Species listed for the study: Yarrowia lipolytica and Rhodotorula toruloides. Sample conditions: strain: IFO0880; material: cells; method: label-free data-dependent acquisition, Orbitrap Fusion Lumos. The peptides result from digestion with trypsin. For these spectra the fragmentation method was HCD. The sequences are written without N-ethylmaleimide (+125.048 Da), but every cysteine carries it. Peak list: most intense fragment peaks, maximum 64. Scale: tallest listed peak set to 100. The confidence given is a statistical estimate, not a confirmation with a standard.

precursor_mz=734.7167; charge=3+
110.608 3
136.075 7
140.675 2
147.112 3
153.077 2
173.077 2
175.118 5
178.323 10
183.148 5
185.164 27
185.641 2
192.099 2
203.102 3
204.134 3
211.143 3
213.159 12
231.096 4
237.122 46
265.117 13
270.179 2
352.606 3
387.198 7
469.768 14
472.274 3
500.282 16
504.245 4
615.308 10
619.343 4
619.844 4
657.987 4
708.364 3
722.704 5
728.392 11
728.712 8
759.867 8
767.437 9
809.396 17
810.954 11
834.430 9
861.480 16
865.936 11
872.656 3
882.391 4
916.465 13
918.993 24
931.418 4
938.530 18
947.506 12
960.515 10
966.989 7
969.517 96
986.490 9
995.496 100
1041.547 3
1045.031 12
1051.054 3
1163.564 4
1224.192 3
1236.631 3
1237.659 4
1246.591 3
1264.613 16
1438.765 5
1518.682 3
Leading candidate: TYTDTSGRPLATPLIDIPDR
Estimated confidence: secure
Elemental formula: C96H156N26O33
Matched intensity: 51%
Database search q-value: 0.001
Protein match: BY PROTMAP: gi|472580433|gb|EMS18233.1| chromatin structure-remodeling complex protein Rsc1 [Rhodosporidium toruloides NP11] gi|647395148|emb|CDR36354.1| RHTO0S02e00848g1_1 [Rhodosporidium toruloides] (FGENESH: predicted gene_1.426, A0A0K3C7U3)
Order not shown by the fragments: G7-R8, P9-A11, P13-L14, P18-D19
Peak assignments: {"y1": 175.12, "y3": 387.20, "y4": 500.28, "y5": 615.31, "y6": 728.39, "y8": 938.53, "y8++": 469.77, "y14++": 767.44, "y15++": 810.95, "y16++": 861.48, "y17++": 918.99, "y18++": 969.52, "y19++": 1051.05, "b2": 265.12, "b8": 882.39, "b11": 1163.56, "b12": 1264.61, "y18-H2O++": 960.52, "a2": 237.12, "precursor-H2O+++": 728.71, "int. PL-CO": 183.15, "int. PL": 211.14, "imm(Y)": 136.08}